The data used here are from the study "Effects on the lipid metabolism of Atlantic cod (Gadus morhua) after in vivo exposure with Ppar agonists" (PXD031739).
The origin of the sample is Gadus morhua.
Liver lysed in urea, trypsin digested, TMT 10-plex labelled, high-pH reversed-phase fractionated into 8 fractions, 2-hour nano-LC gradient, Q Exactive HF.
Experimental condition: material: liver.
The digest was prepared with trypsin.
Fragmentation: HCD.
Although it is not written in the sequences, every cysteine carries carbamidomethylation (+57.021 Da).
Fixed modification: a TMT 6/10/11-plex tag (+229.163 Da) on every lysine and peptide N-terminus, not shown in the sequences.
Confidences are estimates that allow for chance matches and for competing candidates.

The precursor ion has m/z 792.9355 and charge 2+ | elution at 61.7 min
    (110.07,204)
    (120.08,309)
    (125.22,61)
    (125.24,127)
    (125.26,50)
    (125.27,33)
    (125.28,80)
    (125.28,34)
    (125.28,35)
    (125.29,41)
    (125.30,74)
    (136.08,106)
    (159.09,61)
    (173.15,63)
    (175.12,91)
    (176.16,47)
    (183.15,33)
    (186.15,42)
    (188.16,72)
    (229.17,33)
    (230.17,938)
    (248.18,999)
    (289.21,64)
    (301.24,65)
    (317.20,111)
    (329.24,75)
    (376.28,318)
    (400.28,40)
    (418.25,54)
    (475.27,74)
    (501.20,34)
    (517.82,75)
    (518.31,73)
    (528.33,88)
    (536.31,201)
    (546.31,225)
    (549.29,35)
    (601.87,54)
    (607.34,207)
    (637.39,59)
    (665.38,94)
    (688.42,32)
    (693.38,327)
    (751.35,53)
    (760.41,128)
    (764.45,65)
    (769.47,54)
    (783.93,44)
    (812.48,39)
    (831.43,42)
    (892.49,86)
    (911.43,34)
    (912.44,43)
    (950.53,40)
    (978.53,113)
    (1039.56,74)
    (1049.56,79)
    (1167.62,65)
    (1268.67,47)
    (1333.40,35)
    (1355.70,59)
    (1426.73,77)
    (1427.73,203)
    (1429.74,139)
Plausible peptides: {"STGAFVWACK": "confident, 99%"}
Calculated monoisotopic mass: 1583.8536 Da
Share of listed intensity explained: 49%
Bonds covered: 8 of 9
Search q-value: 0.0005
From protein: Isocitrate dehydrogenase [NADP] (idh2, A0A8C5FVP6)
Protein positions: 306-315
Species: Gadus morhua
Ions assigned: 230.17 [cleaved tag] | 693.38 [b5] | 376.28 [y1] | 120.08 [F immonium] | 546.31 [b4] | 607.34 [y3] | 536.31 [y2] | 978.53 [b7] | 317.20 [b1] | 665.38 [a5] | 892.49 [y5] | 1049.56 [b8] | 1039.56 [y6] | 475.27 [b3] | 518.31 [a4] | 1167.62 [y8] | 289.21 [a1] | 159.09 [W immonium] | 418.25 [b2] | 1268.67 [y9] | 783.93 [p-H2O^2] | 950.53 [a7]